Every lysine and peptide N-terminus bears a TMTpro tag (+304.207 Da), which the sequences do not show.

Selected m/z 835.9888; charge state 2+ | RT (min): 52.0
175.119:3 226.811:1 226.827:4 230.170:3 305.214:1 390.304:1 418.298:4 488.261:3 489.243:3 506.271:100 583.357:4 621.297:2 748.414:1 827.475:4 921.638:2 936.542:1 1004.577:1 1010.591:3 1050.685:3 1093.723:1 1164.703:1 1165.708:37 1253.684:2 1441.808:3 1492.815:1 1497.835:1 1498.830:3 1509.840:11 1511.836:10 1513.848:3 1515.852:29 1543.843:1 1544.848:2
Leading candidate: LAKEDPSFR [99%]
Mods: only the fixed ones
Formula: C63[13C]14H125N15[15N]4O21
Backbone bonds with an ion: 5 of 8
Stretches of unproven order: A2-K3, P6-F8
Peak identities: 506.271 y4 | 1165.708 b5 | 827.475 prec-17^2 | 418.298 b1 | 583.357 b5^2 | 175.119 y1 | 488.261 y4-18 | 489.243 y4-17 | 1050.685 b4 | 921.638 b3 | 1253.684 y8 | 621.297 y5 | 748.414 int AKED | 390.304 a1 | 305.214 whole tag

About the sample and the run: Proteolysis: trypsin. Instrument: Orbitrap Fusion Lumos.